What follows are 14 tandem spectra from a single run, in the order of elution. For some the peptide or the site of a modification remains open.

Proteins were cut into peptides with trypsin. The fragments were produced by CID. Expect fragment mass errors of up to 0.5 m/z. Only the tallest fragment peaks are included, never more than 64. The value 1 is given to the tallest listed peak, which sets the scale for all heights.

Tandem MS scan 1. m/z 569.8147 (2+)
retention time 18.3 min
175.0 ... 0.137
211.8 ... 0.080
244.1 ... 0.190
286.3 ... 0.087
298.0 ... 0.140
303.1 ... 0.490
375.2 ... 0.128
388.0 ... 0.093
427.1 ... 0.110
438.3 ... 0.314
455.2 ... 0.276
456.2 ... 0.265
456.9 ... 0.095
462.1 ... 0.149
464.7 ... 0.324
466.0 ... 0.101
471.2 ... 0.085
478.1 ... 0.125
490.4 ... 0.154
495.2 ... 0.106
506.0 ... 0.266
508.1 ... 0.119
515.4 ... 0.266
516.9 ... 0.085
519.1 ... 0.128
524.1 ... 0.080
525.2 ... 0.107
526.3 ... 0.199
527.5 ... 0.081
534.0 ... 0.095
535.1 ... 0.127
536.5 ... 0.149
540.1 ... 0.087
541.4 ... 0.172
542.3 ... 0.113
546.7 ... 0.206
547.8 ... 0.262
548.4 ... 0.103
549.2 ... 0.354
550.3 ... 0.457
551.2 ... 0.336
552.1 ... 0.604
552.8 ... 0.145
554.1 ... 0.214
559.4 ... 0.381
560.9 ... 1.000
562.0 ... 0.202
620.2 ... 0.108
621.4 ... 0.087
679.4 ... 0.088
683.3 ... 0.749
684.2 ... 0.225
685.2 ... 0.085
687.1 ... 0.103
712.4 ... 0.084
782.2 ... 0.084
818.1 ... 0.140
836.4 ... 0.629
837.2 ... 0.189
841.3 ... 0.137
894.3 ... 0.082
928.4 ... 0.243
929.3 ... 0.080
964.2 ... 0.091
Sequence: PLSGTPAPN(deam)KR (near certain)
Peak identities: 175.0 (y1), 298.0 (b3), 303.1 (y2), 464.7 (y9^2), 560.9 (parent-18^2), 683.3 (y6), 684.2 (y6 13C), 836.4 (b9), 837.2 (b9 13C), 841.3 (y8), 928.4 (y9), 929.3 (y9 13C)

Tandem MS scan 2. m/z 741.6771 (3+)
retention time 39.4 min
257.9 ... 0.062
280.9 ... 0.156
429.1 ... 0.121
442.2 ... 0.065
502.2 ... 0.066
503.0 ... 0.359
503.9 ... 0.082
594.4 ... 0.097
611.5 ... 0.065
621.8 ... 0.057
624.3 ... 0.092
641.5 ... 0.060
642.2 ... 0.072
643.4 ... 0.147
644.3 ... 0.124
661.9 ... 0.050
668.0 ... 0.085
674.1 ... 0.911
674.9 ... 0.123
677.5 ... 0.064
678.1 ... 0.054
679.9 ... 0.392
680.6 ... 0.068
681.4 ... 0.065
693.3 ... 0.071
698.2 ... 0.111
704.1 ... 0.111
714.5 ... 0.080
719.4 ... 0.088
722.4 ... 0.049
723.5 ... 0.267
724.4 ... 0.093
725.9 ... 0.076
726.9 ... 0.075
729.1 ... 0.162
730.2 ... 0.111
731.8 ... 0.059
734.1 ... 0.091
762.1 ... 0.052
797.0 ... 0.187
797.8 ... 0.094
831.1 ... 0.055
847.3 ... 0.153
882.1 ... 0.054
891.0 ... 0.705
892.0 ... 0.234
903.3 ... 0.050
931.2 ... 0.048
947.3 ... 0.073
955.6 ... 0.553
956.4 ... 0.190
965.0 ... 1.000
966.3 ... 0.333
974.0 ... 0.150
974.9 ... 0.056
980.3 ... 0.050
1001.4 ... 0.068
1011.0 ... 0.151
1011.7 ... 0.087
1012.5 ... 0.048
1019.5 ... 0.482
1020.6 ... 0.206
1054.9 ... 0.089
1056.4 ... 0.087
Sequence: LAQESTMDTENDKQQLNEK isolated at M+1 (very likely)
Peak identities: 442.2 (b4), 503.0 (y4), 503.9 (y4 13C), 594.4 (y15^3), 674.1 (y11^2), 679.9 (y17^3), 723.5 (b13-18^2), 847.3 (y14^2), 891.0 (y15^2), 955.6 (y16^2), 965.0 (b17-18^2), 974.0 (b17^2), 1019.5 (y17^2), 1054.9 (y18^2)

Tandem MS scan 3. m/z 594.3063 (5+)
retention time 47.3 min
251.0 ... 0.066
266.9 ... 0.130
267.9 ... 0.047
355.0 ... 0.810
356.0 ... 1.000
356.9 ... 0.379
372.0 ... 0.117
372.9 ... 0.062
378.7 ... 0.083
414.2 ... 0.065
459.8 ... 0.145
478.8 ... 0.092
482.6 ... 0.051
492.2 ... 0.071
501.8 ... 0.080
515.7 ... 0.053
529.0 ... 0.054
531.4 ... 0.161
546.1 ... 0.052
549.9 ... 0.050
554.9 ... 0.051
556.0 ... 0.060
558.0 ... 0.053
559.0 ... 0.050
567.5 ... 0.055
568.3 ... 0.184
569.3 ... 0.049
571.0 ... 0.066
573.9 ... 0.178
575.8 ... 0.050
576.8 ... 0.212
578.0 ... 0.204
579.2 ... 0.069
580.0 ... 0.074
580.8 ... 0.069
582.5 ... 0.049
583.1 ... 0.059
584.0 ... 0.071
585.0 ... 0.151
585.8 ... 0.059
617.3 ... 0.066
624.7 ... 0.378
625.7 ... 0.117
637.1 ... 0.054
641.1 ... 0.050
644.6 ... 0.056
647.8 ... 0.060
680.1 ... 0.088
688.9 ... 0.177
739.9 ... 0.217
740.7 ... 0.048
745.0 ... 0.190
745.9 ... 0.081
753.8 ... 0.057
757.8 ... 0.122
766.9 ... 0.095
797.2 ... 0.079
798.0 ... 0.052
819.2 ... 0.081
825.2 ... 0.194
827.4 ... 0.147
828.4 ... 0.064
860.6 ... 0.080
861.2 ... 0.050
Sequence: not identified

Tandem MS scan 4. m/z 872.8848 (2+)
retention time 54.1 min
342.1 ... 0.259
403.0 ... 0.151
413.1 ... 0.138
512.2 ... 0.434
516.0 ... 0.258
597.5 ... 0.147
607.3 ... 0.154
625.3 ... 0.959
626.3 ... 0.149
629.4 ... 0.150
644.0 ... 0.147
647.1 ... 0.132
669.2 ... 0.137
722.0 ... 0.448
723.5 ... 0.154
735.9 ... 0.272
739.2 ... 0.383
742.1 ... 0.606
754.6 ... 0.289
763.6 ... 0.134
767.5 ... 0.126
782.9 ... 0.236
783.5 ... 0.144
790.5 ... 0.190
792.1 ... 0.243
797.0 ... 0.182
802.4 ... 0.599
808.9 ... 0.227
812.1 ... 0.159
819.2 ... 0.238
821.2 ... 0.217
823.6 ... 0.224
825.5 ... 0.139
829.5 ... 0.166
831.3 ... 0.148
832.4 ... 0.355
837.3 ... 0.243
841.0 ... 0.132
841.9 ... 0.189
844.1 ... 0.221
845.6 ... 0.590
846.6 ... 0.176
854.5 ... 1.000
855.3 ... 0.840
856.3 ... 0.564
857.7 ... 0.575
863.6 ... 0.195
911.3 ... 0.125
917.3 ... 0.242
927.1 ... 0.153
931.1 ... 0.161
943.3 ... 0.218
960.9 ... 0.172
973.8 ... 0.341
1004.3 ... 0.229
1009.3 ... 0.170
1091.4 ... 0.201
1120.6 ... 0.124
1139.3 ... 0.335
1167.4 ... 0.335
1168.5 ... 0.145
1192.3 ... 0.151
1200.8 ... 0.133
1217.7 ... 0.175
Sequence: ADN(deam)FEYSDPVDGSISK (toss-up)
Peak identities: 802.4 (y8), 837.3 (y15^2), 863.6 (parent-18^2), 917.3 (y9), 943.3 (b8), 1004.3 (y10), 1139.3 (b10), 1167.4 (y11), 1168.5 (y11 13C)

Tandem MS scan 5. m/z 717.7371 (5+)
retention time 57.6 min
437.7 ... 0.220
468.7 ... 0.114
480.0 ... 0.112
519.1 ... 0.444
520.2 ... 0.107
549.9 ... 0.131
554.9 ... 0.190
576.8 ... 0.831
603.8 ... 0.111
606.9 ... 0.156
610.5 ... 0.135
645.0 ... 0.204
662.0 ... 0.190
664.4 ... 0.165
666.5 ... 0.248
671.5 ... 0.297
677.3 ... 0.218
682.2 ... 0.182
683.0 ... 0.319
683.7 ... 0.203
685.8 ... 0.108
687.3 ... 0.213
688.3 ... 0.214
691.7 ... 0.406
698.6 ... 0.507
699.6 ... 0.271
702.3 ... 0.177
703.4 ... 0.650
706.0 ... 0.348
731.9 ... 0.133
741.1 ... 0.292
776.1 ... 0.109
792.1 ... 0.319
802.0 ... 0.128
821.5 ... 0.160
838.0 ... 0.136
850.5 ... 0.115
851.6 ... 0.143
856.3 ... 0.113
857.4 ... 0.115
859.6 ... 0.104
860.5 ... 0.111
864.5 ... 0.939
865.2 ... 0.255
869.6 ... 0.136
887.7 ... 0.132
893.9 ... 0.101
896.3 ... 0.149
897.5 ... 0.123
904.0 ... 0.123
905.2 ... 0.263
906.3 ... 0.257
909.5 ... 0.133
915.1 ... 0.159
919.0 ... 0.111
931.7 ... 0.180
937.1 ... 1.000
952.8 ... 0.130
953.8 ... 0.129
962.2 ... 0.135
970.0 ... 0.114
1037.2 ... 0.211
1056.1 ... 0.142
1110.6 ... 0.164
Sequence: unknown

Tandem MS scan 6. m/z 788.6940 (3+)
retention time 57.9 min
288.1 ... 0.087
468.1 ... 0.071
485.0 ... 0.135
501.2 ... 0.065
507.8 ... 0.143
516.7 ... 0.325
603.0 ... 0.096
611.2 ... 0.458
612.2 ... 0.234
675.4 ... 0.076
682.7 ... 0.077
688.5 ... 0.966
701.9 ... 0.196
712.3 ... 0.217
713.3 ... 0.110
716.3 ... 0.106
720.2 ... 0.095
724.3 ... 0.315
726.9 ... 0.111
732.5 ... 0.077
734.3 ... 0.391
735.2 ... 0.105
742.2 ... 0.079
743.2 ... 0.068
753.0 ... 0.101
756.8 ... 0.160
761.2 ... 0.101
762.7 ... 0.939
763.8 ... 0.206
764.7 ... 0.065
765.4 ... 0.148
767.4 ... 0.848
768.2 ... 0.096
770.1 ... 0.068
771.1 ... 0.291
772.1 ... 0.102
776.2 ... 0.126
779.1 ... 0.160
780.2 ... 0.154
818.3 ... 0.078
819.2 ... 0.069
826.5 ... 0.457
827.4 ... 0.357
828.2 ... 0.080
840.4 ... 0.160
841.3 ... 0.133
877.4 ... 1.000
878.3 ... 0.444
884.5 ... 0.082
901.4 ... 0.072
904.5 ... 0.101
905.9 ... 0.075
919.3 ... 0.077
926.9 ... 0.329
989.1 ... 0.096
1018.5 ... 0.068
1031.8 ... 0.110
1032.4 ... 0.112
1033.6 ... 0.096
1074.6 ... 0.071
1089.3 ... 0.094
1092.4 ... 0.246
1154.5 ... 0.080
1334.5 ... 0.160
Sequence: DADPLVTGAPGAPMDLQCHDANR (very likely)
Peak identities: 611.2 (b6), 688.5 (y20^3), 712.3 (b7), 713.3 (b7 13C), 726.9 (y21^3), 761.2 (b16^2), 762.7 (y14^2), 826.5 (y16^2), 840.4 (b9), 877.4 (y17^2), 919.3 (b10-18), 926.9 (y18^2), 1032.4 (y20^2), 1089.3 (y21^2)

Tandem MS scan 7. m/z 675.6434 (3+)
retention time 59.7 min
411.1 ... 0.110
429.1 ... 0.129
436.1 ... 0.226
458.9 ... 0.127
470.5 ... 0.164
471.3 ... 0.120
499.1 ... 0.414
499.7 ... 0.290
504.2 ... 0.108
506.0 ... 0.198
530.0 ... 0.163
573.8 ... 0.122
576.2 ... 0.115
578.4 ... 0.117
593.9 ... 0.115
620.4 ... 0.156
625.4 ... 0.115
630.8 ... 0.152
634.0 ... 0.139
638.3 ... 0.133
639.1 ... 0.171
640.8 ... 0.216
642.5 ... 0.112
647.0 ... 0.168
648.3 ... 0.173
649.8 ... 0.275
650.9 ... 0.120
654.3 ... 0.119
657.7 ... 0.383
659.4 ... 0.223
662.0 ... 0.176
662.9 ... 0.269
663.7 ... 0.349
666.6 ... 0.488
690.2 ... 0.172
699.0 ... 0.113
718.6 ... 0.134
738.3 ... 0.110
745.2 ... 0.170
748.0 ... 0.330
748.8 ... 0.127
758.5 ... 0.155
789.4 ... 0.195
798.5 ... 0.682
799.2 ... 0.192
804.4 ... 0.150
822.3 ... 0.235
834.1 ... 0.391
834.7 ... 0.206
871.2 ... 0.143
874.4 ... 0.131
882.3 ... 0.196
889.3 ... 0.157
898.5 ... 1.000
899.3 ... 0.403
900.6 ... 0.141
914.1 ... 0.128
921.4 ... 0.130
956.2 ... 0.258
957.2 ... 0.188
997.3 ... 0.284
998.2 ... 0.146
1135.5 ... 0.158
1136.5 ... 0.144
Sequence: LDEATDSFFQNPEAFHR isolated at M+1 (very likely)
Peak identities: 429.1 (b4), 499.1 (y12^3), 499.7 (y8^2), 530.0 (b5 or y4), 647.0 (y10^2), 659.4 (y5), 748.0 (y12^2 or b13^2), 798.5 (y13^2), 834.1 (y14^2), 898.5 (y15^2), 956.2 (y16^2)

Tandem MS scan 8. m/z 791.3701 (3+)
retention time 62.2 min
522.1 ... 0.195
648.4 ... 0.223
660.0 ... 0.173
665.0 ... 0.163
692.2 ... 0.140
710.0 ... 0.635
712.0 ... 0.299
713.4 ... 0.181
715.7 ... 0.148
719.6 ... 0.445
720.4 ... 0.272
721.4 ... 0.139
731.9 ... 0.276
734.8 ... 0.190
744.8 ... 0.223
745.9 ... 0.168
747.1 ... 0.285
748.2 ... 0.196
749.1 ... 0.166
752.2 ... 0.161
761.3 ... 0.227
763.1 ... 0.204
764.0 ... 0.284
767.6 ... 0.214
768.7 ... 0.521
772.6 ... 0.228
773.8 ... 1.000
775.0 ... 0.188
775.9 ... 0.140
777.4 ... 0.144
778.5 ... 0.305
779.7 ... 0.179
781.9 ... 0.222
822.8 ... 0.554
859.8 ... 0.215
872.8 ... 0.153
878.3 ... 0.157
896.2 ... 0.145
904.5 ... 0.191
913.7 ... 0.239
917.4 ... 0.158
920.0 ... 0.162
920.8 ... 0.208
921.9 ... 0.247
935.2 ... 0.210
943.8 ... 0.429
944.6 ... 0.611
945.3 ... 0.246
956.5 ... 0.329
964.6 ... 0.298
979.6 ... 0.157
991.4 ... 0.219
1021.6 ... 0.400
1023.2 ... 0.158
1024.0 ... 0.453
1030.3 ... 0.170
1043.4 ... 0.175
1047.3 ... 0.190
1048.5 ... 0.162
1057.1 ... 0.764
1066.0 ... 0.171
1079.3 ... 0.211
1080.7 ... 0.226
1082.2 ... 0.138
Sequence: unassigned

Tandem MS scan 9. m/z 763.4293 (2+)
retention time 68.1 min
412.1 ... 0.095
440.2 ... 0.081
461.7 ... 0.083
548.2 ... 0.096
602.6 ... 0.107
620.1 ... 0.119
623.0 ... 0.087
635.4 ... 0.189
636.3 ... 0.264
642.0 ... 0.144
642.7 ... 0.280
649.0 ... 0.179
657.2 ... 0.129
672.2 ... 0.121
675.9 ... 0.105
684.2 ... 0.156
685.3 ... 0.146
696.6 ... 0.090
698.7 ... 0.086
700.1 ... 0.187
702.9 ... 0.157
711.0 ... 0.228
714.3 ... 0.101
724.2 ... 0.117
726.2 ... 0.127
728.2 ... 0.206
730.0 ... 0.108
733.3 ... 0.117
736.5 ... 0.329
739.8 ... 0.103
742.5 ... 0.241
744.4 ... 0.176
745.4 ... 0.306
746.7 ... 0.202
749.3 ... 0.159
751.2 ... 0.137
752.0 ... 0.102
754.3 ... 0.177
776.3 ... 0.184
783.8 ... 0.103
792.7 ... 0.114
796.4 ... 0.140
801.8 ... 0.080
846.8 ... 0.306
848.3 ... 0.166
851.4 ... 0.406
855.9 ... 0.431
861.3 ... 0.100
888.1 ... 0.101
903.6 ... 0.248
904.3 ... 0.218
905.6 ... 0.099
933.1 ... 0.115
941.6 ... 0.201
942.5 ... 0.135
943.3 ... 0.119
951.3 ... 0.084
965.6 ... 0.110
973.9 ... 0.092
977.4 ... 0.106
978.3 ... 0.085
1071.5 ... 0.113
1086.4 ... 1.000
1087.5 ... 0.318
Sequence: VLGGLPDVVTIQ(deam)EGK (very likely)
Peak identities: 440.2 (b5), 754.3 (parent-18^2), 1086.4 (y10), 1087.5 (y10 13C)

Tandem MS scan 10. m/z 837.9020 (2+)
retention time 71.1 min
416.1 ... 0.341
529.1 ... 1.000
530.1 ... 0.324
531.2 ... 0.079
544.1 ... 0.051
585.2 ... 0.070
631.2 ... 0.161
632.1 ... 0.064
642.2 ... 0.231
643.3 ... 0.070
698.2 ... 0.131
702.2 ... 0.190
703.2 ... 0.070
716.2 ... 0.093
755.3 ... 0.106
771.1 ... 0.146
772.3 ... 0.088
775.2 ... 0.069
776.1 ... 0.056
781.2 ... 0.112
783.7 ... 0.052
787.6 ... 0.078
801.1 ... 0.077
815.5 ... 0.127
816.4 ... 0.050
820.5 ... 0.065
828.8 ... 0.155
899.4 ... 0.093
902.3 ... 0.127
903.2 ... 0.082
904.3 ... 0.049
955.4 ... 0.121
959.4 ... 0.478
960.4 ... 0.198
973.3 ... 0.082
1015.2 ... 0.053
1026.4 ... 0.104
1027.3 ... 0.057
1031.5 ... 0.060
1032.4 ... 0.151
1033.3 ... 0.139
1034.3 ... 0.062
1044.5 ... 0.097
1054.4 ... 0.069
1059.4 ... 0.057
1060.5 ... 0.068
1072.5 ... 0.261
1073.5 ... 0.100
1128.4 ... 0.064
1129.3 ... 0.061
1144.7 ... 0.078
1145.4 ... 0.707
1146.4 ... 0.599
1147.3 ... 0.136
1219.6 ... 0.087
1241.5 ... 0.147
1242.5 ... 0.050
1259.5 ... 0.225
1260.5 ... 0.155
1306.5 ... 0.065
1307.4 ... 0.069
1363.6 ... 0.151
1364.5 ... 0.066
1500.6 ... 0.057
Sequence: GFYYLMQELPQER isolated at M+1 (toss-up); or GFYYLMQ(deam)ELPQER (long shot); or GFYYLMQELPQ(deam)ER (long shot)
Peak identities under the best match: 529.1 (y4), 530.1 (y4 13C), 642.2 (y5), 643.3 (y5 13C), 771.1 (y6), 772.3 (y6 13C), 775.2 (b6), 899.4 (y7), 1032.4 (b8), 1128.4 (b9-17), 1145.4 (b9), 1146.4 (b9 13C), 1306.5 (y10)

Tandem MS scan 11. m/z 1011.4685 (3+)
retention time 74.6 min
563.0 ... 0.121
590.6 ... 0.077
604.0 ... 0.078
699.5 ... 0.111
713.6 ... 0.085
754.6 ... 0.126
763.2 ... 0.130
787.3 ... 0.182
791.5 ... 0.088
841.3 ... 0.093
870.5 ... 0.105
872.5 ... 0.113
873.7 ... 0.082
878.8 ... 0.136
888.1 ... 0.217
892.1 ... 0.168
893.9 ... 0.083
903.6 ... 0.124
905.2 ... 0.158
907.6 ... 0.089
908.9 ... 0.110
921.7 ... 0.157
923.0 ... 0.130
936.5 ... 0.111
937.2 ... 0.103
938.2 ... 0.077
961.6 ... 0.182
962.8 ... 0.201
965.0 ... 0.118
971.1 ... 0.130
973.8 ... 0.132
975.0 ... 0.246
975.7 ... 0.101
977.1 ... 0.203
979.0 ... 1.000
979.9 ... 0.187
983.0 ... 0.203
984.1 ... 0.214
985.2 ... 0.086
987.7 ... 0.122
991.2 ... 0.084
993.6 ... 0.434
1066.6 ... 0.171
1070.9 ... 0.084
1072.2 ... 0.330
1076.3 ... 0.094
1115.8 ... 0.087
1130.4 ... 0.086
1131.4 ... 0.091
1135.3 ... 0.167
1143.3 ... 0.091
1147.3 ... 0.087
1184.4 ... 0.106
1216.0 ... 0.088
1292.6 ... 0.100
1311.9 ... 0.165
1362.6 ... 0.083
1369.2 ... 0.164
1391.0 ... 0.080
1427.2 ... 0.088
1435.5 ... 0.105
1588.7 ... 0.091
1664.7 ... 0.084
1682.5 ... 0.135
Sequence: M(ox)KEEEVEALLAGQEDSNGCINYEAFVK (very likely)
Peak identities: 787.3 (b14^2), 870.5 (y7), 923.0 (y17^2), 936.5 (b17-18^2), 965.0 (b18-18^2), 973.8 (b18^2), 979.0 (y18^2), 1588.7 (y14)

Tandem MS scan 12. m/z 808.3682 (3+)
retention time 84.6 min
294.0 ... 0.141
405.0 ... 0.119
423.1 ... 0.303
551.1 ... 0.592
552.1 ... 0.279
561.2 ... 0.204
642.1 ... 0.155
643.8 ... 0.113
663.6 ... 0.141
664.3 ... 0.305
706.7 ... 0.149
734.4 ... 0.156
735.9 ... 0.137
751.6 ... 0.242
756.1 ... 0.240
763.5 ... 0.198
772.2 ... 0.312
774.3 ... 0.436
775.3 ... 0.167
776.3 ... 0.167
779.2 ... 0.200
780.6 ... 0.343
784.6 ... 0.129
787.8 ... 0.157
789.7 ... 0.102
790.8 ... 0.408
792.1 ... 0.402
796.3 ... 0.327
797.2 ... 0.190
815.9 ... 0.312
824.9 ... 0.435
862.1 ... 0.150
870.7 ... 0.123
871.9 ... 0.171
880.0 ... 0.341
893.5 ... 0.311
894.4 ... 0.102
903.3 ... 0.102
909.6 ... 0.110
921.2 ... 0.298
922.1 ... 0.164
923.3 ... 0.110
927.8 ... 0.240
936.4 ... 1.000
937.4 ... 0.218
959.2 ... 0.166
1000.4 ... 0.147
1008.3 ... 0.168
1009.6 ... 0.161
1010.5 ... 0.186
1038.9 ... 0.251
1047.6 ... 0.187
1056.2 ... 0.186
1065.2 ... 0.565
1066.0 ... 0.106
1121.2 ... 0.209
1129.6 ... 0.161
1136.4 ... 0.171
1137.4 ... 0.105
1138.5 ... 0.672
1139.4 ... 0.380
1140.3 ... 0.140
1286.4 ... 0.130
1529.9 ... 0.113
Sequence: AGAEGSSN(deam)VFSMFDQTQIQEFK isolated at M+1 (very likely)
Peak identities: 294.0 (y2), 423.1 (y3), 551.1 (y4), 552.1 (y4 13C), 561.2 (b12-18^2), 643.8 (b13^2), 664.3 (y5), 751.6 (y12^2), 774.3 (b9), 815.9 (b16^2), 824.9 (y13^2), 870.7 (b17-18^2), 880.0 (b17^2), 893.5 (y7), 894.4 (y7 13C), 903.3 (b10-18), 921.2 (b10), 922.1 (b10 13C), 936.4 (b18^2), 1000.4 (b19^2), 1008.3 (b11), 1047.6 (y18^2), 1065.2 (b20^2), 1129.6 (b21-18^2), 1136.4 (y9), 1137.4 (y9 13C), 1138.5 (b21^2), 1286.4 (b13)

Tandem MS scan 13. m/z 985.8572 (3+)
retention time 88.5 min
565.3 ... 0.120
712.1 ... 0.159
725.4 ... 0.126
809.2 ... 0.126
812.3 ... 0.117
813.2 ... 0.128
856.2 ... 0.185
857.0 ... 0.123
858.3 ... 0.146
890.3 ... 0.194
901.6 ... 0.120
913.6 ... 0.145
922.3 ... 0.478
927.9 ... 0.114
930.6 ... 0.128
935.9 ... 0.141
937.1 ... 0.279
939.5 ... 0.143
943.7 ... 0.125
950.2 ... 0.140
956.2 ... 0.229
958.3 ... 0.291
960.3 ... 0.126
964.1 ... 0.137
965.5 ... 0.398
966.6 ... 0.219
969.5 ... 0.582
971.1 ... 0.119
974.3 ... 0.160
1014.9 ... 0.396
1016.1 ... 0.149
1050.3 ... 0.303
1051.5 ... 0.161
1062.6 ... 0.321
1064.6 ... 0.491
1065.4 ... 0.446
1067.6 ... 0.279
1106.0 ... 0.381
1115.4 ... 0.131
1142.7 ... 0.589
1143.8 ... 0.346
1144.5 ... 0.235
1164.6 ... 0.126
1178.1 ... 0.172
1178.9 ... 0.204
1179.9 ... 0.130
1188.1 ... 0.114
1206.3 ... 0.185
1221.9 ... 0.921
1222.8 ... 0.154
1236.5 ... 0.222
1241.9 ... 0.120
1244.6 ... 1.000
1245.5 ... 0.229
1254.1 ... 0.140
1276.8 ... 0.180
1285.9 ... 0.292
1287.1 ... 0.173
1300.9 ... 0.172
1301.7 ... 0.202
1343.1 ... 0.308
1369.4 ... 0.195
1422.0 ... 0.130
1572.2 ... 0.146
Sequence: ISALQSAGVVVSMSPAQLGTTIYKEFEK isolated at M+1 (very likely)
Peak identities: 813.2 (y14^2), 922.3 (y16^2), 939.5 (y7-17), 965.5 (y17^2), 1014.9 (y18^2), 1064.6 (y19^2), 1142.7 (y21^2), 1178.1 (y22^2), 1221.9 (y23^2), 1285.9 (y24^2)

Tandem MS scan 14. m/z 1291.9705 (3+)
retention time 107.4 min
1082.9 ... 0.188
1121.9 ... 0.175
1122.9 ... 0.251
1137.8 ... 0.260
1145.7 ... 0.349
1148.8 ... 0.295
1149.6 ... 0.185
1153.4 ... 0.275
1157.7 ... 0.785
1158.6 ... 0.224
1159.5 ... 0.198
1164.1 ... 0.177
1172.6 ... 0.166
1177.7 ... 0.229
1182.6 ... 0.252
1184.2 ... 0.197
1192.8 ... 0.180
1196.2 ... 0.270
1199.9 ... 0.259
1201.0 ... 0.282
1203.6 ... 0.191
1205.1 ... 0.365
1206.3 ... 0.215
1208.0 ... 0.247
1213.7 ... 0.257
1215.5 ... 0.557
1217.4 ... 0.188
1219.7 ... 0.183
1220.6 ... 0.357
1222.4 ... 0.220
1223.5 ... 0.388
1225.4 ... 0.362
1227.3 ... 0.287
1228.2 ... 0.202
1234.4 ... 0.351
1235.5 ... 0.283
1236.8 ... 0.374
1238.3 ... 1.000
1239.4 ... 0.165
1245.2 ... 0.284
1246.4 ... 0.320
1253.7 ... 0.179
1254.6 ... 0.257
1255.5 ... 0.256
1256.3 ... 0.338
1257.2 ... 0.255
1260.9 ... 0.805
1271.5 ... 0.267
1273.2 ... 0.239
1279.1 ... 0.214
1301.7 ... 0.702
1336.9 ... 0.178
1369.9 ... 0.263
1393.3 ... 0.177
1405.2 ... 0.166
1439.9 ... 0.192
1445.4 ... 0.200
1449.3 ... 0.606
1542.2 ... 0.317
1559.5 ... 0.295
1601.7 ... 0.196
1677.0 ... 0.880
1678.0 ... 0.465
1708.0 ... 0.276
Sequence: unidentified